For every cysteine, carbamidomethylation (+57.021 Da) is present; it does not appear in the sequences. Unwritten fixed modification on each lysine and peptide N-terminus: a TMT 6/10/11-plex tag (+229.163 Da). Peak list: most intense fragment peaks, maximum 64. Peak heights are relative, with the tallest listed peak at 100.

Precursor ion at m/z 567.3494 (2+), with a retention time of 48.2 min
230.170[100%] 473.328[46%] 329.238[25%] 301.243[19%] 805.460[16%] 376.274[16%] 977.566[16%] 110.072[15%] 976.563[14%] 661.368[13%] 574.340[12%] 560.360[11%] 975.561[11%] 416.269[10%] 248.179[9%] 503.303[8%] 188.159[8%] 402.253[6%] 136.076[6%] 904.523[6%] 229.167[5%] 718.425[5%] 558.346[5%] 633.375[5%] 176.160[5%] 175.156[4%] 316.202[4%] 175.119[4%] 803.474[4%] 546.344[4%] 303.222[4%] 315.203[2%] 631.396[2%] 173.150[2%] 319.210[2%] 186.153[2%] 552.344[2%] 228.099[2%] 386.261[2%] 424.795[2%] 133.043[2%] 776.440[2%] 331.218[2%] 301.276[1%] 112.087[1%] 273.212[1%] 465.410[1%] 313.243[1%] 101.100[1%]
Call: VSASSPK 0.85 / VSSASPK 0.10
The peaks leave doubt about the order of one residue pair.
Modified residues: only the fixed ones; Monoisotopic mass: 1132.6858 Da; Mass error: -1.3 ppm; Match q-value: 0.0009; Taxon: Felis catus; Stretches of unproven order: A3-S4
Assignments under the best match:
- whole tag, 230.170
- a1, 301.243
- b1, 329.238
- y1, 376.274
- b2, 416.269
- y2, 473.328
- a4, 546.344
- precursor-H2O^2, 558.346
- y3, 560.360
- b4, 574.340
- a5, 633.375
- b5, 661.368
- y5, 718.425
- y6, 805.460

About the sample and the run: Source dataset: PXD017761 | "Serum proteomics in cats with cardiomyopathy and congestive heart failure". Material from Felis catus was analysed. The digest was prepared with trypsin. The measurements were made on Q Exactive.